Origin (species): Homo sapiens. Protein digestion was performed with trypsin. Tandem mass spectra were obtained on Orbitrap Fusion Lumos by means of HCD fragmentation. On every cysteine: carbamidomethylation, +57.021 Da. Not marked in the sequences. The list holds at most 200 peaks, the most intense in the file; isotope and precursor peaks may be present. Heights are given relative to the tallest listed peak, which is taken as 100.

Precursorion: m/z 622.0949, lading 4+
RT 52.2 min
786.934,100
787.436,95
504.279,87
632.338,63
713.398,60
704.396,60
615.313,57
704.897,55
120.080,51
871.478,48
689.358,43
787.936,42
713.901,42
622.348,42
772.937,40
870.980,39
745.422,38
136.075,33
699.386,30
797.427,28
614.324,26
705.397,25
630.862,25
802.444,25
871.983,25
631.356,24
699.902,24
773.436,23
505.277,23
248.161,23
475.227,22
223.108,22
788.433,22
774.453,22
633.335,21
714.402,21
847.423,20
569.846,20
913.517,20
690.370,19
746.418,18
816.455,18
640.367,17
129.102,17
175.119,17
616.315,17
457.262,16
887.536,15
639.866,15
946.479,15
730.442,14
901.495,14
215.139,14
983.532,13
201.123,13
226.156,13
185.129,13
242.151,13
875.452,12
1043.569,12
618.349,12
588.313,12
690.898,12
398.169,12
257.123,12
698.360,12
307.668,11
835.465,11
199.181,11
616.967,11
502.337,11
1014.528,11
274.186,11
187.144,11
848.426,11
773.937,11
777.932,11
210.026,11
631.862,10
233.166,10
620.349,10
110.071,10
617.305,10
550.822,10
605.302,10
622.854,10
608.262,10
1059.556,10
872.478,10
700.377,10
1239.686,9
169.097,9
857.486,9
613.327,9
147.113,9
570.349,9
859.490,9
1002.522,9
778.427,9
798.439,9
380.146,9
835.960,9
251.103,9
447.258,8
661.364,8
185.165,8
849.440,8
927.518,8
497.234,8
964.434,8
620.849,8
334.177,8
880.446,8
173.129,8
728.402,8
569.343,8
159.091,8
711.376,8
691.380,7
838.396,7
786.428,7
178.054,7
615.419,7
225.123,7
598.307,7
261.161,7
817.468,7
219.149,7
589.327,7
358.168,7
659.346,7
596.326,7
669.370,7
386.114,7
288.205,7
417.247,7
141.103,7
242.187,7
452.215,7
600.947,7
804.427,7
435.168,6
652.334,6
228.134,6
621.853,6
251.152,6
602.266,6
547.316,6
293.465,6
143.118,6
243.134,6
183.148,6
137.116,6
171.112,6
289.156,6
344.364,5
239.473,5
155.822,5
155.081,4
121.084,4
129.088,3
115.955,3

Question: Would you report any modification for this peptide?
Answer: Modifications to report: none.

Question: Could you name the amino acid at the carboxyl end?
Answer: Lysine, written K.

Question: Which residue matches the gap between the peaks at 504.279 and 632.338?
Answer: They sit 128.059 apart, and that matches glutamine (Q) (residue mass 128.059).

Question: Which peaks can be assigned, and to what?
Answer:
110.071: immonium H
120.080: immonium F
121.084: immonium F isotope
129.102: y1-H2O
136.075: immonium Y
141.103: internal PA-CO
143.118: a2
147.113: y1
169.097: internal PA
171.112: b2
185.129: internal AL
226.156: internal PK
242.151: internal LQ
248.161: y2
251.152: internal LH
257.123: internal QGA
307.668: y6-H2O^2+
334.177: b3
447.258: y4
457.262: y9^2+
504.279: y5
614.324: y6-H2O
615.313: y6-NH3
616.315: y6-NH3 isotope
630.862: b12-H2O^2+
631.356: b12-NH3^2+
631.862: b12-NH3^2+ isotope
632.338: y6
639.866: b12^2+
640.367: b12^2+ isotope
661.364: b18^3+
689.358: y13-H2O^2+
704.396: b13-H2O^2+
704.897: b13-H2O^2+ isotope
705.397: b13-H2O^2+ 2nd isotope
713.398: b13^2+
713.901: b13^2+ isotope
714.402: b13^2+ 2nd isotope
728.402: y7-NH3
745.422: y7
777.932: b14-H2O^2+
778.427: b14-H2O^2+ isotope
786.934: b14^2+
787.436: b14^2+ isotope
787.936: b14^2+ 2nd isotope
788.433: b14^2+ 3rd isotope
816.455: y8
835.465: b15^2+
835.960: b15^2+ isotope
870.980: b16^2+
871.478: y16-NH3^2+
871.983: y16-NH3^2+ isotope
872.478: y16-NH3^2+ 2nd isotope
913.517: y9
927.518: b17^2+

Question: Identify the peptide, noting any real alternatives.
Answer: IGYPKPALLHSTFFPALQGAQTK [99%]